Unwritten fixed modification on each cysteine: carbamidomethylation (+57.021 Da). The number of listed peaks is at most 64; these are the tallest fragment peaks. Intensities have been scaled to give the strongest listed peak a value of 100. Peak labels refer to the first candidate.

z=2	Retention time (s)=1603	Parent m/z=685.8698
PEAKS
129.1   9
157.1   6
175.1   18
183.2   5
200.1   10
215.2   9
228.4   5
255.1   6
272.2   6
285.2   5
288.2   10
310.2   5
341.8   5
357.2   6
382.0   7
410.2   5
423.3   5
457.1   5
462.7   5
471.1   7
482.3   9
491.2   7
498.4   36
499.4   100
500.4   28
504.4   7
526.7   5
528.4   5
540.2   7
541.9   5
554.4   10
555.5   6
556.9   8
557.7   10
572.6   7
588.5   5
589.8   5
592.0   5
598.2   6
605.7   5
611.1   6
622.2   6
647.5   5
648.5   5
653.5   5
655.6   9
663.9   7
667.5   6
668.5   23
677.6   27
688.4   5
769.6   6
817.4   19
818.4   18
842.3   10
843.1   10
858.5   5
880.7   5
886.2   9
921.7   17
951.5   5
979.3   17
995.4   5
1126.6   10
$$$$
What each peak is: y1 at 175.1, y4 at 491.2, y8 at 817.4, y11(2+) at 572.6, b2 at 228.4, b3 at 285.2, b5 at 554.4, b10 at 951.5, y1-18 at 157.1, y2-18 at 288.2, y11-17 at 1126.6, a2 at 200.1
Best hit: NLGLRPGATANMR, probability 99%
Mods: none | Calculated monoisotopic mass: 1369.7249 Da | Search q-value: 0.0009

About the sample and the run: Material from Arabidopsis thaliana was analysed. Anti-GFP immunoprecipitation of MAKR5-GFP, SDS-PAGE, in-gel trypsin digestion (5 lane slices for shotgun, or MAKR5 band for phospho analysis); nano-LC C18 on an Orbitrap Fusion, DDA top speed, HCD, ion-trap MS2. Proteolysis: trypsin. MS used: Orbitrap Fusion. Low-resolution MS/MS; allow 0.5 m/z on fragment masses.